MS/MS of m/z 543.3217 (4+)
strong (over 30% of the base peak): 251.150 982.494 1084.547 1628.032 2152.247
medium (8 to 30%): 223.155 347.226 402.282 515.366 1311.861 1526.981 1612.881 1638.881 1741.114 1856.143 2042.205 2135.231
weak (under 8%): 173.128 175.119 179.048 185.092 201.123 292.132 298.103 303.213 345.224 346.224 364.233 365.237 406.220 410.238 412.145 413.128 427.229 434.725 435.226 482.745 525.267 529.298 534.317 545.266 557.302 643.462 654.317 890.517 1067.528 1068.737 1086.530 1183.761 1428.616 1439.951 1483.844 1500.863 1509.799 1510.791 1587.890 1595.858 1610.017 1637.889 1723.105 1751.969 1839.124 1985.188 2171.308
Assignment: QGEDITSKKDRGVLKIVKR, secure
Elemental formula: C93H168N30O29; Monoisotopic mass: 2169.2593 Da; Precursor error: -0.8 ppm; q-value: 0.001; Organism: Homo sapiens; Measured neutral mass: 2169.258 Da; Cleavage: one end was not made by the enzyme
Fragment assignments:
  175.119 y1
  298.103 b3-17
  303.213 y2
  402.282 y3
  412.145 b4-18
  413.128 b4-17
  515.366 y4
  643.462 y5
  1068.737 y9
  1183.761 y10
  1311.861 y11
  1439.951 y12
  1509.799 b14-18
  1510.791 b14-17
  1526.981 y13
  1610.017 y14-18
  1628.032 y14
  1637.889 b15-18
  1638.881 b15-17
  1723.105 y15-18
  1741.114 y15
  1751.969 b16-17
  1839.124 y16-17
  1856.143 y16
  1985.188 y17
  2042.205 y18

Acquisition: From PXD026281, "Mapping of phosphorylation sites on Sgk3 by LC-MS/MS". The biological source of the sample is Homo sapiens. Sample conditions: strain: HEK 293T cells (expression host); material: purified recombinant Sgk3 protein; extract: GluC digest. Digestion of the proteins employed Glu-C. The mass spectrometer was Q Exactive. These are deconvoluted peaks, so an ion of higher charge, the precursor included, can appear at its 1+ m/z.